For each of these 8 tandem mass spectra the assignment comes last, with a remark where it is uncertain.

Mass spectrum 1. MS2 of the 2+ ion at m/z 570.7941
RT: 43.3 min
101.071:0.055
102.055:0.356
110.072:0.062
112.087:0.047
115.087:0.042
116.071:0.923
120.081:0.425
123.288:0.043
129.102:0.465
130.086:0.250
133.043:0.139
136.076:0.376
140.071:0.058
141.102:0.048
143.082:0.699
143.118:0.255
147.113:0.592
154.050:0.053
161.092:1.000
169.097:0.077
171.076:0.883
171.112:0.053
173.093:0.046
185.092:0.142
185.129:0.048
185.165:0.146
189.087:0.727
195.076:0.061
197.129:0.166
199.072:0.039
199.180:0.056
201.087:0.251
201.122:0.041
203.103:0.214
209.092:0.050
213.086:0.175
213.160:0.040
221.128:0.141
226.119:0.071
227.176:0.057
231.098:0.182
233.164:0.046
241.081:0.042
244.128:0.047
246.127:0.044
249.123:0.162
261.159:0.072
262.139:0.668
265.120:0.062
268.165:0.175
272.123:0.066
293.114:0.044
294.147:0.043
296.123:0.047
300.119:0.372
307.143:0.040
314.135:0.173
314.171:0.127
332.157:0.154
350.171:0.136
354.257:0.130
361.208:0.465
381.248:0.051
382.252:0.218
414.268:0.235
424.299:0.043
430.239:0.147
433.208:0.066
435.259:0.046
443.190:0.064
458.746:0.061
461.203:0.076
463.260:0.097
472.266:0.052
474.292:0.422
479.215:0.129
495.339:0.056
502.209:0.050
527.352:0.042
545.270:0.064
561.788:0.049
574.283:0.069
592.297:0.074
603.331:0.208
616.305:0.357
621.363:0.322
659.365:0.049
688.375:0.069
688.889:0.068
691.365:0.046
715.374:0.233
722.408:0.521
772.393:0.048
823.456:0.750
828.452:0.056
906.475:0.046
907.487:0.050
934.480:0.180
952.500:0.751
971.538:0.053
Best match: STETTFLVDK [very high, 99%]
Peaks accounted for:
m/z 102.055: immonium E
m/z 120.081: immonium F
m/z 129.102: y1-H2O
m/z 130.086: y1-NH3
m/z 147.113: y1
m/z 161.092: a2
m/z 171.076: b2-H2O
m/z 185.092: internal TT-H2O
m/z 185.165: internal LV-CO
m/z 189.087: b2
m/z 203.103: internal TT
m/z 213.086: internal TE-H2O
m/z 213.160: internal LV
m/z 221.128: internal TF-CO
m/z 231.098: internal TE
m/z 233.164: internal FL-CO
m/z 244.128: y2-H2O
m/z 249.123: internal TF
m/z 261.159: internal FL
m/z 262.139: y2
m/z 300.119: b3-H2O
m/z 350.171: internal TTF
m/z 361.208: y3
m/z 474.292: y4
m/z 479.215: internal ETTF
m/z 502.209: b5-H2O
m/z 561.788: precursor-H2O++
m/z 621.363: y5
m/z 722.408: y6
m/z 823.456: y7
m/z 934.480: y8-H2O
m/z 952.500: y8

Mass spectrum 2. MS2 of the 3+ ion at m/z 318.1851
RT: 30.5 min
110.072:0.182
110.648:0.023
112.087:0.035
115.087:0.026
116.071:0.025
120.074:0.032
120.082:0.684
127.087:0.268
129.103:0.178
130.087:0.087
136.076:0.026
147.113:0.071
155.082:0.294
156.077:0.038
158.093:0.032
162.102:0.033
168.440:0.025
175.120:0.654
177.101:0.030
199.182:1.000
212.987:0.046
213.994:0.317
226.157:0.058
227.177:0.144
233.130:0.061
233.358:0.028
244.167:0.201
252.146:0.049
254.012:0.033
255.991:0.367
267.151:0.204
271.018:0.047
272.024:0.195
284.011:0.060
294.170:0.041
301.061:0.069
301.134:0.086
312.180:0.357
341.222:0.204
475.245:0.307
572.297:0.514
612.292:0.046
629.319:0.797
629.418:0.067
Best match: LLPGPYHR [very high, 99%]
Peaks accounted for:
m/z 110.072: immonium H
m/z 112.087: immonium R-NH3
m/z 127.087: internal PG-CO
m/z 136.076: immonium Y
m/z 155.082: internal PG
m/z 158.093: y1-NH3
m/z 175.120: y1
m/z 199.182: a2
m/z 227.177: b2
m/z 294.170: y2-H2O
m/z 301.134: internal YH
m/z 312.180: y2
m/z 475.245: y3
m/z 572.297: y4
m/z 612.292: y5-NH3
m/z 629.319: y5

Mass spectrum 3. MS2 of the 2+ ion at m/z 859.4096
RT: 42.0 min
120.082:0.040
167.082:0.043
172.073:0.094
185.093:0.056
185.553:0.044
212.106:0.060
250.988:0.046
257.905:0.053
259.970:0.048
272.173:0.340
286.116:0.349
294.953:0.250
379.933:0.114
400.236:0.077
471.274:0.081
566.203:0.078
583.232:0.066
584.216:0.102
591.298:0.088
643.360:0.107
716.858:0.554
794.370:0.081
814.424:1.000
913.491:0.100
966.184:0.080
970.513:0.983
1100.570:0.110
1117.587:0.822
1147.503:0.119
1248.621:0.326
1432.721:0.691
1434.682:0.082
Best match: NGNPSMFGVGNTAAQPR [very high, 99%]
Peaks accounted for:
m/z 120.082: immonium F
m/z 167.082: internal PS-H2O
m/z 172.073: b2
m/z 185.093: internal PS
m/z 212.106: internal NP
m/z 272.173: y2
m/z 286.116: b3
m/z 400.236: y3
m/z 471.274: y4
m/z 583.232: b6-H2O
m/z 584.216: b6-NH3
m/z 643.360: y6
m/z 716.858: y14++
m/z 814.424: y8
m/z 913.491: y9
m/z 970.513: y10
m/z 1117.587: y11
m/z 1248.621: y12
m/z 1432.721: y14

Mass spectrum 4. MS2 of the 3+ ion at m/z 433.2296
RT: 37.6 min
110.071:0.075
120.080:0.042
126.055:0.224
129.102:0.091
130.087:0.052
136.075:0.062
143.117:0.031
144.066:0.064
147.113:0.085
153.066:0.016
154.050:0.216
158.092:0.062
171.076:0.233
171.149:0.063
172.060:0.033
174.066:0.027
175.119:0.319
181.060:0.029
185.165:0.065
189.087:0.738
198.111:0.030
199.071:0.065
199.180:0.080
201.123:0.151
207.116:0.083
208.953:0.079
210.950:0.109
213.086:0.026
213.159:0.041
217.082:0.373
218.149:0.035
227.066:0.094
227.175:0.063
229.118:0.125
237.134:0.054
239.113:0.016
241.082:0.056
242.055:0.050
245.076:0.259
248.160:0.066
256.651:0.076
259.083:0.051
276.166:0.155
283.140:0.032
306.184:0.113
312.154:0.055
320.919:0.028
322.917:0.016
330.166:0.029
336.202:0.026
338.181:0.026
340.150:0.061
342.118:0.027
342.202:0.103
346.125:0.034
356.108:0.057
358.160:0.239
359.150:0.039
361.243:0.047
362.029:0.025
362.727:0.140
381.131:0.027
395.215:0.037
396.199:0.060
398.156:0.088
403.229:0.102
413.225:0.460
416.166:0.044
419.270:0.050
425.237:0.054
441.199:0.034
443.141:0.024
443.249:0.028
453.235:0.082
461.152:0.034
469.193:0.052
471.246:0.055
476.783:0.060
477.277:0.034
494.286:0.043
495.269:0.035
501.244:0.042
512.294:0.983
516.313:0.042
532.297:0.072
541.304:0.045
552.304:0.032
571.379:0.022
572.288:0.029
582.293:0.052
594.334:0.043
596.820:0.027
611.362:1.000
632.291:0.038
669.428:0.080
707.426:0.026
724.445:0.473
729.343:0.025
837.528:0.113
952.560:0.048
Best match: SEEDLLVVHTR [very high, 99%]
Peaks accounted for:
m/z 110.071: immonium H
m/z 158.092: y1-NH3
m/z 175.119: y1
m/z 185.165: internal LV-CO
m/z 189.087: a2
m/z 198.111: y3-H2O++
m/z 199.071: b2-H2O
m/z 199.180: internal LL-CO
m/z 201.123: internal DL-CO
m/z 207.116: y3++
m/z 213.159: internal LV
m/z 217.082: b2
m/z 227.066: internal ED-H2O
m/z 227.175: internal LL
m/z 229.118: internal DL
m/z 237.134: internal VH
m/z 239.113: internal HT
m/z 245.076: internal ED
m/z 256.651: y4++
m/z 276.166: y2
m/z 306.184: y5++
m/z 336.202: internal VVH
m/z 338.181: internal VHT
m/z 340.150: internal EDL-H2O
m/z 342.202: internal DLL
m/z 346.125: b3
m/z 358.160: internal EDL
m/z 362.727: y6++
m/z 395.215: y3-H2O
m/z 396.199: y3-NH3
m/z 413.225: y3
m/z 419.270: y7++
m/z 443.141: b4-H2O
m/z 461.152: b4
m/z 471.246: internal EDLL
m/z 476.783: y8++
m/z 494.286: y4-H2O
m/z 495.269: y4-NH3
m/z 512.294: y4
m/z 532.297: y9-H2O++
m/z 541.304: y9++
m/z 594.334: y5-NH3
m/z 596.820: y10-H2O++
m/z 611.362: y5
m/z 707.426: y6-NH3
m/z 724.445: y6
m/z 837.528: y7
m/z 952.560: y8

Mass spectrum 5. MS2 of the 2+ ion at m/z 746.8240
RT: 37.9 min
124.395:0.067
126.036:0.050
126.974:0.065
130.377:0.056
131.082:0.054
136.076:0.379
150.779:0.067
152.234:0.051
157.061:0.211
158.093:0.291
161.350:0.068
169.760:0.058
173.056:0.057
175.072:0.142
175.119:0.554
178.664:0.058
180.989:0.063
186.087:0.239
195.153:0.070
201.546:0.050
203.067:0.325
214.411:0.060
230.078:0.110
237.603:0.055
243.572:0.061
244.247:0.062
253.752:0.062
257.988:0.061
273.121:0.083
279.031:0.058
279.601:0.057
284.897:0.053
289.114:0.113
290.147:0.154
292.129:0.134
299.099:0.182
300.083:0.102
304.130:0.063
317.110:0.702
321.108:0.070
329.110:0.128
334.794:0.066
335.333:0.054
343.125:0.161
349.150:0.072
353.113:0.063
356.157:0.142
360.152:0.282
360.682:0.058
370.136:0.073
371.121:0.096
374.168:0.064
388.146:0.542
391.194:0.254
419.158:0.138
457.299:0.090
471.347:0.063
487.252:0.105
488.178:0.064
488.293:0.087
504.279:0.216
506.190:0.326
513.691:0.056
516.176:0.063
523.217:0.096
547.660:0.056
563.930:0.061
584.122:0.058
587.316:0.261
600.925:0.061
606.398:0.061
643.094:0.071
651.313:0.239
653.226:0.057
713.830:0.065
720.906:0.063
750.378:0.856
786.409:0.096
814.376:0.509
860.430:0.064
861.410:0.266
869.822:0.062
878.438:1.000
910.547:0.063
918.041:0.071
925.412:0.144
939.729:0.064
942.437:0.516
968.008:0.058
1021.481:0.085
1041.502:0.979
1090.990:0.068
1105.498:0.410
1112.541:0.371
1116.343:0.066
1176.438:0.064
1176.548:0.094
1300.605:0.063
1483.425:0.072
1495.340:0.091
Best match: SDNAYQYM(+15.99)LTDR [very high, 99%]
Peaks accounted for:
m/z 136.076: immonium Y
m/z 158.093: y1-NH3
m/z 175.072: a2
m/z 175.119: y1
m/z 203.067: b2
m/z 273.121: y2-NH3
m/z 289.114: a3
m/z 290.147: y2
m/z 299.099: b3-H2O
m/z 300.083: b3-NH3
m/z 317.110: b3
m/z 349.150: internal NAY
m/z 360.152: a4
m/z 370.136: b4-H2O
m/z 371.121: b4-NH3
m/z 374.168: y3-NH3
m/z 388.146: b4
m/z 391.194: y3
m/z 487.252: y4-NH3
m/z 504.279: y4
m/z 587.316: y5-CH4SO
m/z 651.313: y5
m/z 750.378: y6-CH4SO
m/z 814.376: y6
m/z 878.438: y7-CH4SO
m/z 925.412: y7-NH3
m/z 942.437: y7
m/z 1041.502: y8-CH4SO
m/z 1105.498: y8
m/z 1112.541: y9-CH4SO

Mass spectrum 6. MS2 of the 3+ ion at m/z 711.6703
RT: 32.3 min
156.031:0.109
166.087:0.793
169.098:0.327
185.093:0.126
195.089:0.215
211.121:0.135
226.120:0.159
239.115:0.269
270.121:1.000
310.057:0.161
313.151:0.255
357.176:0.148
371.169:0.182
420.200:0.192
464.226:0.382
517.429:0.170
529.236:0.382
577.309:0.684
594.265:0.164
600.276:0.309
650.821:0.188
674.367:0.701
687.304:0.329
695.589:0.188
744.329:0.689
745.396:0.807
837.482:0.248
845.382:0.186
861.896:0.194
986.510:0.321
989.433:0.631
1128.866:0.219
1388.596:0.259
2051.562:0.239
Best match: APPQTHLPSGASSGTGSASATHGG [high, 90%]
Peaks accounted for:
m/z 169.098: b2
m/z 185.093: internal PS
m/z 195.089: internal HG
m/z 211.121: internal TH-CO
m/z 226.120: internal PQ
m/z 239.115: internal TH
m/z 270.121: y3
m/z 313.151: internal PSGA
m/z 371.169: y4
m/z 464.226: internal PQTH
m/z 529.236: y6
m/z 577.309: internal PQTHL
m/z 600.276: y7
m/z 674.367: internal PPQTHL
m/z 687.304: y8
m/z 744.329: y9
m/z 745.396: b7
m/z 845.382: y10
m/z 986.510: b10
m/z 989.433: y12
m/z 1388.596: y17

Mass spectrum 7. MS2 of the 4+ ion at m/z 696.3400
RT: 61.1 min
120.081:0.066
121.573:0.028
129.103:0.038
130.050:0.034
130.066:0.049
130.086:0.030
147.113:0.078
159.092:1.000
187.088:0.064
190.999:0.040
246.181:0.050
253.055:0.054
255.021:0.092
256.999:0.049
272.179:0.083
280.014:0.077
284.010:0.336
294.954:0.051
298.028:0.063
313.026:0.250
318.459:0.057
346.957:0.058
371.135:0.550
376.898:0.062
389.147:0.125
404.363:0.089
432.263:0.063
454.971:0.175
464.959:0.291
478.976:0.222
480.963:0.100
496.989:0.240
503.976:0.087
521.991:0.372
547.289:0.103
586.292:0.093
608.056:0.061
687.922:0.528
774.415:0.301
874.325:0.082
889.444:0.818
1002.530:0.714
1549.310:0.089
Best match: NYFLN(+0.98)RDAQIRDSWLDNIDWVK [very low, 30%]; or N(+0.98)YFLNRDAQIRDSWLDNIDWVK [very low, 30%]; or NYFLNRDAQ(+0.98)IRDSWLDNIDWVK [very low, 20%]; or NYFLNRDAQIRDSWLDNIDWVK selected as M+1 [very low, 10%]
Peaks accounted for, taking the likeliest candidate:
m/z 120.081: immonium F
m/z 129.103: y1-H2O
m/z 130.086: y1-NH3
m/z 147.113: y1
m/z 159.092: immonium W
m/z 246.181: y2
m/z 371.135: internal DSW-H2O
m/z 389.147: internal DSW
m/z 432.263: y3
m/z 547.289: y4
m/z 586.292: y9-NH3++
m/z 774.415: y6
m/z 889.444: y7
m/z 1002.530: y8

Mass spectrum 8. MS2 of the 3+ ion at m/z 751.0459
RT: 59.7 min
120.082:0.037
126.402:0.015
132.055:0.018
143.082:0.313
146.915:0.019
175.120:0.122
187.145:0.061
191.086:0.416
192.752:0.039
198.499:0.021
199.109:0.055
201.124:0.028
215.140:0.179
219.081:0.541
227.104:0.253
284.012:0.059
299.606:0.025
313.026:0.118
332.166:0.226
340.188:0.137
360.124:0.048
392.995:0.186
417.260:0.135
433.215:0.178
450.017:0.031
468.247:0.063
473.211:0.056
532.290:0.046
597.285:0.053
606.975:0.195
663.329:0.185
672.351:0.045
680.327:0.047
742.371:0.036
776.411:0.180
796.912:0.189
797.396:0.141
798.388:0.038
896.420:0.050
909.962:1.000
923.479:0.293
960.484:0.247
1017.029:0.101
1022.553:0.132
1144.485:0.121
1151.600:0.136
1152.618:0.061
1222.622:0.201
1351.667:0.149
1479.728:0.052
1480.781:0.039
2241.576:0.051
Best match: SMLTPELQEAEVFIMDNKR [very high, 99%]
Peaks accounted for:
m/z 120.082: immonium F
m/z 175.120: y1
m/z 187.145: internal LT-CO
m/z 191.086: a2
m/z 199.109: internal TP
m/z 215.140: internal LT
m/z 219.081: b2
m/z 227.104: internal PE
m/z 332.166: b3
m/z 340.188: internal PEL
m/z 417.260: y3
m/z 433.215: b4
m/z 468.247: internal PELQ
m/z 532.290: y4
m/z 663.329: y5
m/z 776.411: y6
m/z 796.912: y13++
m/z 909.962: y15++
m/z 923.479: y7
m/z 960.484: y16++
m/z 1017.029: y17++
m/z 1022.553: y8
m/z 1151.600: y9
m/z 1222.622: y10
m/z 1351.667: y11
m/z 1479.728: y12

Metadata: organism=Homo sapiens. Fragmentation | HCD.